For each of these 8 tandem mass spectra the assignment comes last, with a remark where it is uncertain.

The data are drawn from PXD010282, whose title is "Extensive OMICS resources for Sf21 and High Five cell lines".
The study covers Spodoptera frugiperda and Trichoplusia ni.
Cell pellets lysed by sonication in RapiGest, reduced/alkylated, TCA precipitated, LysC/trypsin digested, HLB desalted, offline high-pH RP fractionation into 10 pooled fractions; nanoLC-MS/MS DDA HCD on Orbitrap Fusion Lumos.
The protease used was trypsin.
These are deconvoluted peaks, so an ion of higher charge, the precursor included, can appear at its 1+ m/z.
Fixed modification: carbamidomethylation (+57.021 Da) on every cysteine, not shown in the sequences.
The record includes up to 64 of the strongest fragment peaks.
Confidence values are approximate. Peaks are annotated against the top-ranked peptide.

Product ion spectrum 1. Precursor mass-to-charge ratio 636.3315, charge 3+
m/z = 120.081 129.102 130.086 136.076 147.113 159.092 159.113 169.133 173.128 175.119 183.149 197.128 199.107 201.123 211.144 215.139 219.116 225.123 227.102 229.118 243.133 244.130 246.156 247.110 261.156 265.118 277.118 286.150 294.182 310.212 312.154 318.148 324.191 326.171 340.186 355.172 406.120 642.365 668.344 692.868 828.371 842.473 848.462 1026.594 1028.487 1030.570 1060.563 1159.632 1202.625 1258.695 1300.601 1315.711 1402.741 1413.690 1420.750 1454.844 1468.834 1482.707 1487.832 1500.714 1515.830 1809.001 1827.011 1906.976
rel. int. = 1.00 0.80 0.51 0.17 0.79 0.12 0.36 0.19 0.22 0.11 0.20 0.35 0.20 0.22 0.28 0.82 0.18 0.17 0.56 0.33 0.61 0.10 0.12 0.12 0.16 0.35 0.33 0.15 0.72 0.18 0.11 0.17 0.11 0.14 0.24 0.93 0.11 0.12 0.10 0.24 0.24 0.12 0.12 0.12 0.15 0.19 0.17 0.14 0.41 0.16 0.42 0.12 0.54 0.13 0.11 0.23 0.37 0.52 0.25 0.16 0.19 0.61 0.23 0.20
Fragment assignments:
147.113 → y(1) +K
294.182 → y(2) +F
1454.844 → y(13)
286.150 → b(2) +RE
1300.601 → b(11)
1413.690 → b(12) +L
1500.714 → b(13) +S
129.102 → y(1)-H2O
130.086 → y(1)-NH3
355.172 → b(3)-H3PO4
1202.625 → b(11)-H3PO4
1315.711 → b(12)-H3PO4
1402.741 → b(13)-H3PO4
1482.707 → b(13)-H2O
1515.830 → b(14)-H3PO4
1906.976 → parent
120.081 → F immonium
Peptide: RES[+79.9663]PPRPLTADLSIFK, probability 0.85

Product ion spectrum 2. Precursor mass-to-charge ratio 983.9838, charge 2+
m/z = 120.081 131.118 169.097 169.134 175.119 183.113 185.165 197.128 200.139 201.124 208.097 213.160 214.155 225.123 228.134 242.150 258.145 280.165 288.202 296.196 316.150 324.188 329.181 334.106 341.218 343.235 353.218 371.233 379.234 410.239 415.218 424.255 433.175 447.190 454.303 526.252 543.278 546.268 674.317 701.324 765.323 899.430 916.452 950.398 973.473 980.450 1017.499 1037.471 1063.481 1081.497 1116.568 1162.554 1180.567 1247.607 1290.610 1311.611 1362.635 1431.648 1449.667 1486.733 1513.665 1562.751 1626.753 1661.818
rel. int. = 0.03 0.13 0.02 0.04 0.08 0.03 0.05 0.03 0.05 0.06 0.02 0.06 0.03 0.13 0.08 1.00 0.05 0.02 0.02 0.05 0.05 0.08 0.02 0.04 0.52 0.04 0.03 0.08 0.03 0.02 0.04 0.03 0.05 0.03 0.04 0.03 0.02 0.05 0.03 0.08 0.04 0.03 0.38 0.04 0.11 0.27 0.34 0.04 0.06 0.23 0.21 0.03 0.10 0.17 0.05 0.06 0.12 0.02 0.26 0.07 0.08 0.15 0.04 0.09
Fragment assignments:
175.119 → y(1) +R
288.202 → y(2) +I
980.450 → y(7)
1081.497 → y(8) +T
1180.567 → y(9) +V
1311.611 → y(10) +M
1513.665 → y(12) +SD
1626.753 → y(13) +L
242.150 → b(2) +IQ
341.218 → b(3) +V
454.303 → b(4) +L
546.268 → y(4)-H2O
765.323 → y(5)-NH3
916.452 → y(7)-CH4SO
1017.499 → y(8)-CH4SO
1063.481 → y(8)-H2O
1116.568 → y(9)-CH4SO
1162.554 → y(9)-H2O
1247.607 → y(10)-CH4SO
1362.635 → y(11)-CH4SO
1449.667 → y(12)-CH4SO
1562.751 → y(13)-CH4SO
1661.818 → y(14)-CH4SO
225.123 → b(2)-NH3
324.188 → b(3)-NH3
214.155 → a(2)
183.113 → int LS-H2O
185.165 → int VL-CO
200.139 → int QV-CO
201.124 → int LS
213.160 → int VL
228.134 → int QV
316.150 → int LSD
334.106 → int SDM
415.218 → int VLSD
433.175 → int SDMV
447.190 → int LSDM
Peptide: IQVLSDMVTPTW[+31.9898]EM[+15.9949]IR, probability 0.90

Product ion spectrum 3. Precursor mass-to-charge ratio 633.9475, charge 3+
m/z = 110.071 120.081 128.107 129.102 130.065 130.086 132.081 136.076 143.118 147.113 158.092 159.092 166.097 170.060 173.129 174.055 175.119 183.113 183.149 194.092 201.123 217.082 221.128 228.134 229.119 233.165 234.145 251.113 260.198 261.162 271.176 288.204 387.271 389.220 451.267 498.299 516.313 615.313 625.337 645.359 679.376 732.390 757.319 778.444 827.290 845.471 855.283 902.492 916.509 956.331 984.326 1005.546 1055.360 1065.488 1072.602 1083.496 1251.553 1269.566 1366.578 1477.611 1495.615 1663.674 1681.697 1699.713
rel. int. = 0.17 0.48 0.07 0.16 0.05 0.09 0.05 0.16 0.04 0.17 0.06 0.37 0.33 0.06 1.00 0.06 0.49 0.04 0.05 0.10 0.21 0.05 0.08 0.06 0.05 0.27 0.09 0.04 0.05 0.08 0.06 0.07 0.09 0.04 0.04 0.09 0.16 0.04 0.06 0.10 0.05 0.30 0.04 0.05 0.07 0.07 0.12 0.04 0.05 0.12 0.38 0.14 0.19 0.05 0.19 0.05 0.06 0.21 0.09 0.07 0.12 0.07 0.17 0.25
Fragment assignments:
175.119 → y(1) +R
288.204 → y(2) +L
387.271 → y(3) +V
516.313 → y(4) +E
645.359 → y(5) +E
732.390 → y(6) +S
845.471 → y(7) +L
916.509 → y(8) +A
1083.496 → y(9) +E[+37.9469]
1269.566 → y(11) +GE
757.319 → y(13)++ +ED
1699.713 → y(14) +W
201.123 → b(2) +SI
984.326 → b(8)
1055.360 → b(9) +A
158.092 → y(1)-NH3
271.176 → y(2)-NH3
498.299 → y(4)-H2O
1065.488 → y(9)-H2O
1251.553 → y(11)-H2O
1366.578 → y(12)-H2O
1495.615 → y(13)-H2O
1681.697 → y(14)-H2O
183.113 → b(2)-H2O
173.129 → a(2)
956.331 → a(8)
217.082 → int SE
229.119 → int EV
159.092 → W immonium
Peptide: SIWEDGEEALSEEVLR and a calcium ion in place of two protons (+37.947 Da), position not fixed by the fragments, probability 0.90

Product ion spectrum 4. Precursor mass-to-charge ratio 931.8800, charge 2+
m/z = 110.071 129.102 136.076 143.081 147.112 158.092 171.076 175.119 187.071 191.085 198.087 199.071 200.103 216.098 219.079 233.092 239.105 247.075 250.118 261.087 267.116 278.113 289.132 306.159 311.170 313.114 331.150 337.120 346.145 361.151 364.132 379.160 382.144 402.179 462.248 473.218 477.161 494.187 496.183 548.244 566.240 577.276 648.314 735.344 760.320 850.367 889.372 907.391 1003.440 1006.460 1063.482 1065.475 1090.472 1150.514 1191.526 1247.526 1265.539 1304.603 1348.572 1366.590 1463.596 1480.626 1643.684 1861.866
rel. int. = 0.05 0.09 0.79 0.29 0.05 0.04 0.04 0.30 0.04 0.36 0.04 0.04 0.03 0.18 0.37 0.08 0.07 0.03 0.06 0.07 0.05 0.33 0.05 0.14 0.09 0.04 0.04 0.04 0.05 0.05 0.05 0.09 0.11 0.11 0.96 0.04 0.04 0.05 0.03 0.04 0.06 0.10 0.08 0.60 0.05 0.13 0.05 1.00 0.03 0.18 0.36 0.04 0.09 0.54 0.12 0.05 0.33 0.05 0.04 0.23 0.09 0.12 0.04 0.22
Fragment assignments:
175.119 → y(1) +R
306.159 → y(2) +M
462.248 → y(4) +GV
577.276 → y(5) +D
648.314 → y(6) +A
735.344 → y(7) +S
850.367 → y(8) +D
907.391 → y(9) +G
1006.460 → y(10) +V
1063.482 → y(11) +G
1150.514 → y(12) +S
1265.539 → y(13) +D
1366.590 → y(14) +T
1480.626 → y(15) +N
1643.684 → y(16) +Y
219.079 → b(2) +SM
382.144 → b(3) +Y
496.183 → b(4) +N
158.092 → y(1)-NH3
289.132 → y(2)-NH3
1247.526 → y(13)-H2O
1348.572 → y(14)-H2O
1463.596 → y(15)-NH3
364.132 → b(3)-H2O
191.085 → a(2)
187.071 → int AD
198.087 → int NT-H2O
216.098 → int NT
250.118 → int YN-CO
278.113 → int YN
361.151 → int YNT-H2O
379.160 → int YNT
494.187 → int YNTD
136.076 → Y immonium
Peptide: SMYNTDSGVGDSADGVMR selected as M+1, probability 0.70 or SMYN[+0.9840]TDSGVGDSADGVMR, probability 0.20

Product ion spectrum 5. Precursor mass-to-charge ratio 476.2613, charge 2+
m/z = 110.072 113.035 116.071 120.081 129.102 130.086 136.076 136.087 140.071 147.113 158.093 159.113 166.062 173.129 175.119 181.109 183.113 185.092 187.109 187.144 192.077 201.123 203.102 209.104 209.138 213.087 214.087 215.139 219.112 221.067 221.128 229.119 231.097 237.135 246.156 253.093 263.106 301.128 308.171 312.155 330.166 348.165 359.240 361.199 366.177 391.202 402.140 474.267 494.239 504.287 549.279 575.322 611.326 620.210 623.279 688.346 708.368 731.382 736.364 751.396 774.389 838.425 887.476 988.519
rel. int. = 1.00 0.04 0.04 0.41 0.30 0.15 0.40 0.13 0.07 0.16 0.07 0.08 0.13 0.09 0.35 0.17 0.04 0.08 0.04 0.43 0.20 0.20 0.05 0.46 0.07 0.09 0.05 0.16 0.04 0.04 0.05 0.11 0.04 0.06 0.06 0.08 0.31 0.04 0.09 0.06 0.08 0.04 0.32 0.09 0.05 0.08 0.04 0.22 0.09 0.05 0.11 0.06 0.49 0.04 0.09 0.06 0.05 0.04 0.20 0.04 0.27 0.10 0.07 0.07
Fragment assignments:
147.113 → y(1) +K
751.396 → y(6)
838.425 → y(7) +S
201.123 → b(2) +LS
129.102 → y(1)-H2O
130.086 → y(1)-NH3
183.113 → b(2)-H2O
173.129 → a(2)
136.076 → Y immonium
Peptide: LSINDVYK, probability 0.45

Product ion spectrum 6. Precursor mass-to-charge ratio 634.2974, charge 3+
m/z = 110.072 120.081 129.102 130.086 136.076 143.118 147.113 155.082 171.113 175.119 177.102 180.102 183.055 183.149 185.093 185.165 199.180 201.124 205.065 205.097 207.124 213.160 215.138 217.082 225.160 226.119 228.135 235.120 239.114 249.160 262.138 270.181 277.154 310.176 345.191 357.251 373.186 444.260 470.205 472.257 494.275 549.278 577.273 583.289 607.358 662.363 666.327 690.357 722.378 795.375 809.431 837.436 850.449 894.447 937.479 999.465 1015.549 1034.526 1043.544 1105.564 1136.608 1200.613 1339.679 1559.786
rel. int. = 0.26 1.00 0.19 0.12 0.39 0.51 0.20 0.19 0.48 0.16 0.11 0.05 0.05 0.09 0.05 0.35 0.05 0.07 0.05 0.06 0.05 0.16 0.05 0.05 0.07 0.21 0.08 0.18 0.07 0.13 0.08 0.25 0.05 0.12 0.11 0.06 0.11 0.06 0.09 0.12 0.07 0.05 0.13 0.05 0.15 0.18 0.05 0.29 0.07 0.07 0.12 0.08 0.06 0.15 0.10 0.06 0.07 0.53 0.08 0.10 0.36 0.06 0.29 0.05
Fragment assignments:
147.113 → y(1) +K
310.176 → y(2) +Y
470.205 → y(3) +C
583.289 → y(4) +L
577.273 → b(5)
690.357 → b(6) +L
894.447 → b(8) +FG
129.102 → y(1)-H2O
130.086 → y(1)-NH3
666.327 → y(5)-CH4SO
795.375 → y(6)-CH4SO
999.465 → y(8)-CH4SO
549.278 → a(5)
662.363 → a(6)
120.081 → F immonium
136.076 → Y immonium
Peptide: YREGALFGFEM[+15.9949]LCYK selected as M+1, probability 0.98

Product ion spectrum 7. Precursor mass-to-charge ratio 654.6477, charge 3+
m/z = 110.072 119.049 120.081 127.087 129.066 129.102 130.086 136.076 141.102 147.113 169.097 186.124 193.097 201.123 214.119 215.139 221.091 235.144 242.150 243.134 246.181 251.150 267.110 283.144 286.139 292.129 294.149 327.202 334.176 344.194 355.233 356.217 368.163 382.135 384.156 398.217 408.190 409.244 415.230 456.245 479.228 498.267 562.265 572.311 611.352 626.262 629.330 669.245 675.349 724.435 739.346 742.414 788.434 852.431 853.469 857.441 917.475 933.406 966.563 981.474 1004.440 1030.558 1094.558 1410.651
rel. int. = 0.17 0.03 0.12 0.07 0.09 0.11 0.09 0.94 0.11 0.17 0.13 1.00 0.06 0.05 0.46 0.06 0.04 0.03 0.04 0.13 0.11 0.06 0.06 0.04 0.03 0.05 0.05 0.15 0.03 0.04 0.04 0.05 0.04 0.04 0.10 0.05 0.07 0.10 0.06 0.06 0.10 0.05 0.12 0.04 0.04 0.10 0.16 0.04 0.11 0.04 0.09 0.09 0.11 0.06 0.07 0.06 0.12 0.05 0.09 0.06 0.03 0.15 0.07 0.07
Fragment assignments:
147.113 → y(1) +K
246.181 → y(2) +V
409.244 → y(3) +Y
572.311 → y(4) +Y
629.330 → y(5) +G
742.414 → y(6) +L
857.441 → y(7) +D
1410.651 → y(12)
129.066 → b(2) +AG
292.129 → b(3) +Y
933.406 → b(8)
1004.440 → b(9) +A
129.102 → y(1)-H2O
130.086 → y(1)-NH3
981.474 → parent++
286.139 → int DLG
334.176 → int LGY
368.163 → int GYF
382.135 → int HED
384.156 → int GYY
398.217 → int FLH
110.072 → H immonium
120.081 → F immonium
136.076 → Y immonium
Peptide: AGYFLHEDATDLGYYVK, probability 0.99

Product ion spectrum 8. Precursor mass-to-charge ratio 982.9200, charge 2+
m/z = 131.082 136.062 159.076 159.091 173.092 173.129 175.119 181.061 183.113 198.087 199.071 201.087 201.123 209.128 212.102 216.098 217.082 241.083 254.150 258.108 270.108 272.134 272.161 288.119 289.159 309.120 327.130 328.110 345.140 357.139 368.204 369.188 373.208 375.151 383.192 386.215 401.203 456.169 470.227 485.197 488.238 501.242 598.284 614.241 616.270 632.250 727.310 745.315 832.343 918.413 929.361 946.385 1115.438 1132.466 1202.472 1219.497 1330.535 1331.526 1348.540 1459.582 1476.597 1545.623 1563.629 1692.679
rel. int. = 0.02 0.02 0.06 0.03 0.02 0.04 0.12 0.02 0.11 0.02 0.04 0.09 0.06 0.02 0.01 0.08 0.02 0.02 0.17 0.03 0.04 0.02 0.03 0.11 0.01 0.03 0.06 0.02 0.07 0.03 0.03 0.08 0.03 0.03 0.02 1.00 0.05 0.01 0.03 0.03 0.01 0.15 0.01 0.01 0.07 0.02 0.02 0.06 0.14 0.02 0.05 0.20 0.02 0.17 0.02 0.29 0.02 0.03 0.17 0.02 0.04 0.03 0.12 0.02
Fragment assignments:
175.119 → y(1) +R
289.159 → y(2) +N
386.215 → y(3) +P
501.242 → y(4) +D
616.270 → y(5) +D
745.315 → y(6) +E
832.343 → y(7) +S
946.385 → y(8) +N
1132.466 → y(9) +W
1219.497 → y(10) +S
1476.597 → y(12) +QE
1563.629 → y(13) +S
1692.679 → y(14) +E
201.123 → b(2) +LS
272.161 → b(3) +A
401.203 → b(4) +E
488.238 → b(5) +S
272.134 → y(2)-NH3
368.204 → y(3)-H2O
369.188 → y(3)-NH3
929.361 → y(8)-NH3
1115.438 → y(9)-NH3
1202.472 → y(10)-NH3
1459.582 → y(12)-NH3
1545.623 → y(13)-H2O
183.113 → b(2)-H2O
254.150 → b(3)-H2O
383.192 → b(4)-H2O
470.227 → b(5)-H2O
598.284 → b(6)-H2O
173.129 → a(2)
373.208 → a(4)
131.082 → int SA-CO
159.076 → int SA
173.092 → int AE-CO
198.087 → int SQ-H2O
199.071 → int ES-H2O
201.087 → int AE
212.102 → int PN
216.098 → int SQ
217.082 → int ES
258.108 → int QE
270.108 → int SAE-H2O
288.119 → int SAE
327.130 → int DPN
345.140 → int ESQ
375.151 → int SAES
159.091 → W immonium
Peptide: LSAESQESWNSEDDPNR selected as M+1, probability 0.99